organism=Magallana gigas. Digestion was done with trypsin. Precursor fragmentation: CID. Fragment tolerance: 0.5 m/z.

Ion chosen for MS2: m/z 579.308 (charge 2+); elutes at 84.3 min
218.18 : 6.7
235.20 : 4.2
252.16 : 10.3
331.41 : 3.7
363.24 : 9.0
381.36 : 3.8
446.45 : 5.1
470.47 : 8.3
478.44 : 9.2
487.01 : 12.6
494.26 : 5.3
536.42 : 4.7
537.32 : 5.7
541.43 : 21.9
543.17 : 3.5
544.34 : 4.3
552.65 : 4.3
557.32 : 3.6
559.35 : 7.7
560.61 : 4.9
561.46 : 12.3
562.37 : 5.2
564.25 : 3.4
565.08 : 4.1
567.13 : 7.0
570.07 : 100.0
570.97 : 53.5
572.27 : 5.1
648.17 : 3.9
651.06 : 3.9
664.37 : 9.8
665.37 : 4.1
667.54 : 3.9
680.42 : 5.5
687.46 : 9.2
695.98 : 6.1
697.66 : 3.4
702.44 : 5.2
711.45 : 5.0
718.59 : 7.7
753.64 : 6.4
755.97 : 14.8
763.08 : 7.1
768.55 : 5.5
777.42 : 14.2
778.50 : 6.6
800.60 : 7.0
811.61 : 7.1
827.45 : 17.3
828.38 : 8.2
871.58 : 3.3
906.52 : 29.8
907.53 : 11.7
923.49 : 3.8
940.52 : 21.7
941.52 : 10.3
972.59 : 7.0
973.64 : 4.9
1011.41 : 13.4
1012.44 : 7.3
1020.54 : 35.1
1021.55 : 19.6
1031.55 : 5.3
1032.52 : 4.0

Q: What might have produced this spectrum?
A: HNEIWFIAK
Chance of being right: 99%

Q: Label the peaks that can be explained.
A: 218.18: y2 | 235.20: b2-NH3 | 252.16: b2 | 363.24: b3-H2O | 478.44: y4 | 494.26: b4 | 570.07: parent-H2O(2+) | 664.37: y5 | 665.37: y5 M+1 | 680.42: b5 | 777.42: y6 | 778.50: y6 M+1 | 827.45: b6 | 828.38: b6 M+1 | 906.52: y7 | 907.53: y7 M+1 | 923.49: b7-NH3 | 940.52: b7 | 941.52: b7 M+1 | 1011.41: b8 | 1012.44: b8 M+1 | 1020.54: y8 | 1021.55: y8 M+1

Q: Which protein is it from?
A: Heme-binding protein 2 (CGI_10001109, K1PGA1), residues 206 to 214; the same sequence is also encoded elsewhere (other genes: 5).

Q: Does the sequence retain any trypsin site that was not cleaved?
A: Zero.